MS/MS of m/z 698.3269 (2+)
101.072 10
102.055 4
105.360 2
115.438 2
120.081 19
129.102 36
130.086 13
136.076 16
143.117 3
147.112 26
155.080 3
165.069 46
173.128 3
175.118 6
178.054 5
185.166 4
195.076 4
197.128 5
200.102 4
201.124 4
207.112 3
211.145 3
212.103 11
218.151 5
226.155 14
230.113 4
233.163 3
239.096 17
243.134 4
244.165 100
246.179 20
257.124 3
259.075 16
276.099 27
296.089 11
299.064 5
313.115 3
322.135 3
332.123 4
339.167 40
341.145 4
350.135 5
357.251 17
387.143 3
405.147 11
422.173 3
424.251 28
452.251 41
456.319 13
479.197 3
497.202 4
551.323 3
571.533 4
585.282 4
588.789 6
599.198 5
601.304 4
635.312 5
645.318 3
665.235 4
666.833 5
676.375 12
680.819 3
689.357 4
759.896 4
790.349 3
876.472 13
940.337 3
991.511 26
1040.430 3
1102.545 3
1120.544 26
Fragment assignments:
101.072,imm. Q
102.055,imm. E
120.081,imm. F
129.102,y1-H2O
130.086,y1-NH3
147.112,y1
212.103,b2-CH4SO
226.155,y2-H2O
244.165,y2
259.075,b2-NH3
276.099,b2
341.145,b3-CH4SO
357.251,y3
405.147,b3
456.319,y4
876.472,y8
940.337,b8
991.511,y9
1102.545,y10-H2O
1120.544,y10
Peptide: M(ox)QEN(deam)GTFDVLPK (prob. 0.99)
Modifications: oxidation on M1 and deamidation on N4
Chemical formula: C60H94N14O22S
Theoretical neutral mass: 1394.6388 Da
Precursor error: +0.3 ppm
Matched intensity: 50%
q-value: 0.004
Protein: Small ribosomal subunit protein uS2 (rpsB, P21464)
Protein positions: 120-131
Organism: Bacillus subtilis

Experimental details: Organism: Bacillus subtilis. Sample details: strain: NCIB3610. Digested with trypsin. Tandem mass spectra were obtained on Q Exactive.